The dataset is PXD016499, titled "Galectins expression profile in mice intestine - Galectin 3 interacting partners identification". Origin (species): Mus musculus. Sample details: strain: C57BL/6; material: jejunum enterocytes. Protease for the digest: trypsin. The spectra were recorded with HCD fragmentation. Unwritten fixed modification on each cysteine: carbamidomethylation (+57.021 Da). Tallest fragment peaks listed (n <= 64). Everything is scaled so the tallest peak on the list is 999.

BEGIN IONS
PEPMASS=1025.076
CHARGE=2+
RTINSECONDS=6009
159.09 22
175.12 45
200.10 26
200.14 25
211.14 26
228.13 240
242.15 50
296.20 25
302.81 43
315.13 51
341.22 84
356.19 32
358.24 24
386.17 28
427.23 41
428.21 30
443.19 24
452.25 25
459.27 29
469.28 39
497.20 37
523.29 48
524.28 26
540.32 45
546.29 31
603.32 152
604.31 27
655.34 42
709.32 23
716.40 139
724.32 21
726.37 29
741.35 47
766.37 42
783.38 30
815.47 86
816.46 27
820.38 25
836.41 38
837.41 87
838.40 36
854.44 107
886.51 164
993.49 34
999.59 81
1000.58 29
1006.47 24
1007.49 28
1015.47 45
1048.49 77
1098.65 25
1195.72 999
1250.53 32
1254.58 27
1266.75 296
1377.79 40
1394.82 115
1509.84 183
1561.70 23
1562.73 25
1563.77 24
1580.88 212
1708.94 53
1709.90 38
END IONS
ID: LNIQADQAPVIAVLGSGGGLR
Probability: 99%
Formula: C89H153N27O28
Theoretical neutral mass: 2048.1378 Da
Cleavages seen: 16 of 20
Protein's organism: Mus musculus
Identified fragments: 1195.72 -> y(13); 1266.75 -> y(14); 228.13 -> b(2); 1580.88 -> y(17); 1509.84 -> y(16); 886.51 -> y(10); 603.32 -> y(7); 716.40 -> y(8); 1394.82 -> y(15); 854.44 -> b(8); 837.41 -> b(8)-NH3; 815.47 -> y(9); 341.22 -> b(3); 999.59 -> y(11); 1708.94 -> y(18); 315.13 -> int QAD; 242.15 -> int IQ; 523.29 -> b(5)-NH3; 175.12 -> y(1); 540.32 -> b(5); 655.34 -> b(6); 766.37 -> b(7)-NH3; 427.23 -> int NIQA; 1377.79 -> y(15)-NH3; 469.28 -> b(4); 356.19 -> int NIQ; 546.29 -> y(6); 428.21 -> int IQAD; 459.27 -> y(5); 386.17 -> int ADQA; 200.10 -> int QA; 200.14 -> a(2); 452.25 -> b(4)-NH3; 1098.65 -> y(12); 443.19 -> int QADQ